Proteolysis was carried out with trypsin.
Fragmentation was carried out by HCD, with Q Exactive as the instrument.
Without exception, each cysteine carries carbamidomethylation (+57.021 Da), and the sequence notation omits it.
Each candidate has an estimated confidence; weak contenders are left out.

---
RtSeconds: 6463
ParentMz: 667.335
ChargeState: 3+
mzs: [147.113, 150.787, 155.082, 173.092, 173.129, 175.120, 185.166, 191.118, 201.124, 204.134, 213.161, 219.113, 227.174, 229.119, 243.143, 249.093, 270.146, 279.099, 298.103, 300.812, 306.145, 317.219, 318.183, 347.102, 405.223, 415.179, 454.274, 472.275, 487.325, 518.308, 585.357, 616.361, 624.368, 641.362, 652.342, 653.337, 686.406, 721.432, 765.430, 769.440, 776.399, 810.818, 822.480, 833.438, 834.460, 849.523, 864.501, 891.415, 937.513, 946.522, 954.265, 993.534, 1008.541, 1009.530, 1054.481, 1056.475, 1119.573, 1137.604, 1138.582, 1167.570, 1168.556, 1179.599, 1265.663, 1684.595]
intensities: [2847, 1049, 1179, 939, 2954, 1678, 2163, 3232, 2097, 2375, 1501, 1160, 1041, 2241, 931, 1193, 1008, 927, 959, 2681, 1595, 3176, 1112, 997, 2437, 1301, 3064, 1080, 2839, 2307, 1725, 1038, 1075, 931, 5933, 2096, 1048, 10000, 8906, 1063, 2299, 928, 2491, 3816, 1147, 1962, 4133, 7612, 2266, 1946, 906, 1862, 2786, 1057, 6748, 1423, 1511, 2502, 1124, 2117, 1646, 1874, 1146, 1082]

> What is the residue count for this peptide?
A total of 17 residues.

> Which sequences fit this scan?
KIETITM[+15.9949]IYDCEGLGLK [0.90]

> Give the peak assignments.
m/z 147.113: y1
m/z 317.219: y3
m/z 347.102: internal CEG
m/z 472.275: b4
m/z 487.325: y5
m/z 585.357: b5
m/z 616.361: y6
m/z 686.406: b6
m/z 769.440: b7-CH4SO
m/z 776.399: y7
m/z 833.438: b7
m/z 891.415: y8
m/z 946.522: b8
m/z 1054.481: y9
m/z 1167.570: y10

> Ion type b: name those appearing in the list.
b4, b5, b6, b7 and b8.

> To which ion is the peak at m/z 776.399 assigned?
Peak m/z 776.399 -> y7: the last 7 residues (CEGLGLK), charge 1+.